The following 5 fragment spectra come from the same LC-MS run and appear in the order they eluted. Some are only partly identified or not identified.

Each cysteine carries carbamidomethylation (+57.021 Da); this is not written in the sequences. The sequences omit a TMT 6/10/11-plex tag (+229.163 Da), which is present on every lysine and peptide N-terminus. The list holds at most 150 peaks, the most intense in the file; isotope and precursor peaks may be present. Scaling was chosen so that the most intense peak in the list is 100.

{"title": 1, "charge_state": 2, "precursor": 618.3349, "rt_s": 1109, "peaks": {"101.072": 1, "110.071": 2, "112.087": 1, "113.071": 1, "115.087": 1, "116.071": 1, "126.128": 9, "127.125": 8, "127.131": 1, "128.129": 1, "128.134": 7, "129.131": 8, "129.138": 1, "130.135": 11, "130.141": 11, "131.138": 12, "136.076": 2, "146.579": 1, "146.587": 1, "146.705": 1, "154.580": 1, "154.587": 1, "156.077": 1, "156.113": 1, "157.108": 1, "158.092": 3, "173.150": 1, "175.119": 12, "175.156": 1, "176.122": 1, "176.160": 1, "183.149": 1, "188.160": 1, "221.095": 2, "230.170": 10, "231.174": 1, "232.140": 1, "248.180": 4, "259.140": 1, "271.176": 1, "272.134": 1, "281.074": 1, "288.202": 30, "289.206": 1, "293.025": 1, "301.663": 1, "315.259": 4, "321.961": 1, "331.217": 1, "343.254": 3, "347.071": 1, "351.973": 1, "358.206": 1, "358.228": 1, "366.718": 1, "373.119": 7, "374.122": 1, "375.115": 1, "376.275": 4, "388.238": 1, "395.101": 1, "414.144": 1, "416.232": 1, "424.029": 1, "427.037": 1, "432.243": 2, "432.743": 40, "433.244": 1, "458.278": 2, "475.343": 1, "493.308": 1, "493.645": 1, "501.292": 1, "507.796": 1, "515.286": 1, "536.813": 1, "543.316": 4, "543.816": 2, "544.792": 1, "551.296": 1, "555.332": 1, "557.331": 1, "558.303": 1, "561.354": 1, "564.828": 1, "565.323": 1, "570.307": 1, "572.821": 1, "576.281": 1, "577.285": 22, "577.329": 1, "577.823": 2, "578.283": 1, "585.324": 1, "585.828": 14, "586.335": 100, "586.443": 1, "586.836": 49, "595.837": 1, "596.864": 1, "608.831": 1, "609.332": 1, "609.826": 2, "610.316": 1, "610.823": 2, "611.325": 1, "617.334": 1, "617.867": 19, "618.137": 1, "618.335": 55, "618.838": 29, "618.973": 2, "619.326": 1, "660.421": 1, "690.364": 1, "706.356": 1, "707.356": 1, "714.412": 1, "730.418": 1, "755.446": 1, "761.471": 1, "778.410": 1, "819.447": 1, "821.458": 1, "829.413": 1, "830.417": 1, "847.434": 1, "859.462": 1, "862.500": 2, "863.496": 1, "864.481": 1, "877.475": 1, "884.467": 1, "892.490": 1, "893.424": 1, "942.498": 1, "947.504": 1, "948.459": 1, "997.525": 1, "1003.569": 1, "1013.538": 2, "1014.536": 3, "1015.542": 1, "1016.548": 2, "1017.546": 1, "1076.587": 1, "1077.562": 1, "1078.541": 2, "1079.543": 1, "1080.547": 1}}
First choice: IM[Oxidation]ESLQNR 0.45; none of these 0.55
Annotation: 175.119 y1, 893.424 y7, 343.254 b1, 706.356 b4, 819.447 b5, 947.504 b6, 157.108 y1-H2O, 158.092 y1-NH3, 272.134 y2-NH3, 829.413 y7-CH4SO, 555.332 b3-CH4SO, 755.446 b5-CH4SO, 315.259 a1, 586.335 parent-CH4SO++, 609.332 parent-H2O++, 609.826 parent-NH3++, 618.335 parent++, 101.072 immonium Q, 112.087 immonium R-NH3, 230.170 tag ion, 126.128 tag reporter, 127.125 tag reporter, 127.131 tag reporter, 128.129 tag reporter, 128.134 tag reporter, 129.131 tag reporter, 129.138 tag reporter, 130.135 tag reporter, 130.141 tag reporter, 131.138 tag reporter, 176.122 y1 13C, 231.174 tag ion 13C, 586.836 parent-CH4SO++ 13C, 618.838 parent++ 13C, 707.356 b4 13C, 830.417 y7-CH4SO 13C

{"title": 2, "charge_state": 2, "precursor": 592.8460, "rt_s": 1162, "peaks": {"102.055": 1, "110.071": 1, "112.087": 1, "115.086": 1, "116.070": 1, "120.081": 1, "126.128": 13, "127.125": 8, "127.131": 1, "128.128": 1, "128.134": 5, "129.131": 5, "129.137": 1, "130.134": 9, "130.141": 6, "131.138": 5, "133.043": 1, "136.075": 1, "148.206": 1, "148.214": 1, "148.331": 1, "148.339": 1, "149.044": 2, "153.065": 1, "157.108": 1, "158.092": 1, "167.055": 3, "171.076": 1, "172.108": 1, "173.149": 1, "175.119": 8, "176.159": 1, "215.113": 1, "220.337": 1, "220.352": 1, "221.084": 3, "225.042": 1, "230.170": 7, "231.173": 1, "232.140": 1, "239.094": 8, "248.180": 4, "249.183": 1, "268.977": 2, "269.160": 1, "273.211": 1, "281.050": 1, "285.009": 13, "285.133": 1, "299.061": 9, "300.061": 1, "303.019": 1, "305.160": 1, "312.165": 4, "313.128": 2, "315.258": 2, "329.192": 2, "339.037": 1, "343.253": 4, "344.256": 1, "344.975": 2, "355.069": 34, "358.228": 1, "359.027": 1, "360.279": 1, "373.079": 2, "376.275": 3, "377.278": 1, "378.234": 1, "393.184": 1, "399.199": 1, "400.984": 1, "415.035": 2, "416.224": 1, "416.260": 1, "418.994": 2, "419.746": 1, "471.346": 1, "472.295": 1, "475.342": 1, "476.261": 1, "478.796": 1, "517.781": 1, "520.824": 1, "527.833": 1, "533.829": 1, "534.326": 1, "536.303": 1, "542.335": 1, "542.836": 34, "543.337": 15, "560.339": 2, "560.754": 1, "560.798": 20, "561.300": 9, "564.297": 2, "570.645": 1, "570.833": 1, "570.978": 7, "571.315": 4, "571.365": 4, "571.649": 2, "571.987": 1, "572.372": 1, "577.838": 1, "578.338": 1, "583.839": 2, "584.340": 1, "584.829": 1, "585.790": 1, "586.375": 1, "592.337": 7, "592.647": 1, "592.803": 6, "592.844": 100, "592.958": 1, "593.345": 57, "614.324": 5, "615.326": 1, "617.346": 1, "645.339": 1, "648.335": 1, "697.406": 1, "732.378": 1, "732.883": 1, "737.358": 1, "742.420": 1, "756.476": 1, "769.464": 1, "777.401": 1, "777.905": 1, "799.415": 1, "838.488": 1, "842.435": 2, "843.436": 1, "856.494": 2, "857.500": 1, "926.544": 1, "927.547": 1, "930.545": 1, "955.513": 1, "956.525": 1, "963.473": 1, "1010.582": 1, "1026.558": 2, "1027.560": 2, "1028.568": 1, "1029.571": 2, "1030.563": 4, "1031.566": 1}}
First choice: no peptide assigned

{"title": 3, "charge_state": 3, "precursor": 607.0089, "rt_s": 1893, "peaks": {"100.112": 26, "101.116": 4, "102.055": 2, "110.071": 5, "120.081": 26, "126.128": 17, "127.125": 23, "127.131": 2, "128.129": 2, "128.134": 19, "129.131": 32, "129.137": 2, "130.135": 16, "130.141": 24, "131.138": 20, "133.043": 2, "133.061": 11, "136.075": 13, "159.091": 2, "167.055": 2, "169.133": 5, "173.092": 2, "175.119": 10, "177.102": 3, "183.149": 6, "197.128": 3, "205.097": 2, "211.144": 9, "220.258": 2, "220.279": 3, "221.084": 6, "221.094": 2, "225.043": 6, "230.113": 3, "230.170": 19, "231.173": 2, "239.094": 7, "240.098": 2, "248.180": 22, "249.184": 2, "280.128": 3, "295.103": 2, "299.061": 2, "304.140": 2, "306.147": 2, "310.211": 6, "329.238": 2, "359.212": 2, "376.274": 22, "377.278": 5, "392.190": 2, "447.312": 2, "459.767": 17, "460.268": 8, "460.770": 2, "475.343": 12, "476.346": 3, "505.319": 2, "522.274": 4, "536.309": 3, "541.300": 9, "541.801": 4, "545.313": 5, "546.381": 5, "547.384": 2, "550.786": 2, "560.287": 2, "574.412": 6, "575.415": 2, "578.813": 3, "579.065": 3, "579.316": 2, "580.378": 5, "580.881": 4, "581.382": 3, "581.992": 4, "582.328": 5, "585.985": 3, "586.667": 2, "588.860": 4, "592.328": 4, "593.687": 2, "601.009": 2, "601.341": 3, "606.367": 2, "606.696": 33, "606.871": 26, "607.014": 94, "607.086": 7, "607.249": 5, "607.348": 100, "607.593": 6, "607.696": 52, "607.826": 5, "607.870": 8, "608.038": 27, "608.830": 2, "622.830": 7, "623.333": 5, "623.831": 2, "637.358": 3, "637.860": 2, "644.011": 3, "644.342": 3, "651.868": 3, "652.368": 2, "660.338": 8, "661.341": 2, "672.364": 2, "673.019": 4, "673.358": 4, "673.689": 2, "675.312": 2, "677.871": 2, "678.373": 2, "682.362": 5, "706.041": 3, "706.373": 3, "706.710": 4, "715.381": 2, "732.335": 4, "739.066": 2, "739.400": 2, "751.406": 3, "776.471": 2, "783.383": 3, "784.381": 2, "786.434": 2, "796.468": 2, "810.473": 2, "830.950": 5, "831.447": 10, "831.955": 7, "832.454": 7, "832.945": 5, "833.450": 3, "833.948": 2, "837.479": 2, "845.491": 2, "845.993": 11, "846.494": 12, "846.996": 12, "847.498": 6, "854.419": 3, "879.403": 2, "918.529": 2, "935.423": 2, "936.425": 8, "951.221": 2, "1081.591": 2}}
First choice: not identified

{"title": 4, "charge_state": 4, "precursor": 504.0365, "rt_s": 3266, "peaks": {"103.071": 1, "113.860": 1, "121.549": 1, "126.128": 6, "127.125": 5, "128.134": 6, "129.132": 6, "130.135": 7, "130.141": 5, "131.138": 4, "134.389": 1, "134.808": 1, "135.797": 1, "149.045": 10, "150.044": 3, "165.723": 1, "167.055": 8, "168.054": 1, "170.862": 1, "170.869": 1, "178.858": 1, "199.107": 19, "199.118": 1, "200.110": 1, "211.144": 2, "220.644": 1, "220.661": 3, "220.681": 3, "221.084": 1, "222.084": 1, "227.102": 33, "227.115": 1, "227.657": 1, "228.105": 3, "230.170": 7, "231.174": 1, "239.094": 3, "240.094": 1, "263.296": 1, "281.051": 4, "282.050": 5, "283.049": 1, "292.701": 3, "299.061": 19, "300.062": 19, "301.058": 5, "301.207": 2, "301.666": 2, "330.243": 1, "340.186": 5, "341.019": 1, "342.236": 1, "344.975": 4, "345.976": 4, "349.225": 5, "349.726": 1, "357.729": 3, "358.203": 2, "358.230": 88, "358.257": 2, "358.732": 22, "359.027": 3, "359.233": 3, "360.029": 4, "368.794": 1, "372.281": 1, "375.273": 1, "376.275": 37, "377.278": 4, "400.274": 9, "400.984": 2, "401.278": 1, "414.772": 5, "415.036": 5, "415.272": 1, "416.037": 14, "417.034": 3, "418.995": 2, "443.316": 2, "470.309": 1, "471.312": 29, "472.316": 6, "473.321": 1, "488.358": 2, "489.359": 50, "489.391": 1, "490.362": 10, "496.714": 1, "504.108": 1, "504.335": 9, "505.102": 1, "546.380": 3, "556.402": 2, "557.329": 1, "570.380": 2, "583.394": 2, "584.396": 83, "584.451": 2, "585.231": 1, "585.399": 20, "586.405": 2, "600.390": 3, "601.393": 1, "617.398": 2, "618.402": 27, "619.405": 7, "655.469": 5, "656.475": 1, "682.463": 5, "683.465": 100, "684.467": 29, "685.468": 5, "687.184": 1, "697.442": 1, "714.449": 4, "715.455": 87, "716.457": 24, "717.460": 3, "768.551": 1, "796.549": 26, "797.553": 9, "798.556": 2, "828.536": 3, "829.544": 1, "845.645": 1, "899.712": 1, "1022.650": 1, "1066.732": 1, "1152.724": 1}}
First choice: unidentified
Seems to contain ions of: AVALVLPELK, 3+, precursor 504.34. Ions: 376.275 y1, 400.274 b2, 471.312 b3, 489.359 y2, 584.396 b4, 618.402 y3, 683.465 b5, 715.455 y4, 796.549 b6, 828.536 y5, 1022.650 b8

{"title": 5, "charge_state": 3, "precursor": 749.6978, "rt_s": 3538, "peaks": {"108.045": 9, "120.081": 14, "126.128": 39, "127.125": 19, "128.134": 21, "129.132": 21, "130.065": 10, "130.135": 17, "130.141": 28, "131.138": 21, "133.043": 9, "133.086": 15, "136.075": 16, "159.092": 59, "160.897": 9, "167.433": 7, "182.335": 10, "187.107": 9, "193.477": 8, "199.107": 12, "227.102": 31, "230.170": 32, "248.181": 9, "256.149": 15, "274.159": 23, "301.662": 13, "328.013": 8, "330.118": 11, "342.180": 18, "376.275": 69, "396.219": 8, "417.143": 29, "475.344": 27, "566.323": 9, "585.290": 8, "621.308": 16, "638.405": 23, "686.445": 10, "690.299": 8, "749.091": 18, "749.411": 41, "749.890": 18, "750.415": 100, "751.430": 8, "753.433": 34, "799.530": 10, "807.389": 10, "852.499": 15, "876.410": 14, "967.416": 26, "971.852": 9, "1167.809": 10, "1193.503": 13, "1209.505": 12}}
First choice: none found

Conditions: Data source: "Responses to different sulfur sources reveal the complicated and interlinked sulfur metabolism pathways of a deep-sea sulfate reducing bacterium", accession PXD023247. Derived from Oceanidesulfovibrio marinus. Cells lysed by sonication in 8 M urea; reduced, alkylated, trypsin digested; TMT labelled, pooled; high-pH reverse-phase fractionation; nanoLC-MS/MS on Q Exactive Plus, NSI positive mode, data-dependent acquisition. Recorded for this sample: run type: fraction series; strain: CS1; material: cells. The protein sample was treated with trypsin for digestion. Spectra were recorded on Q Exactive Plus using HCD fragmentation.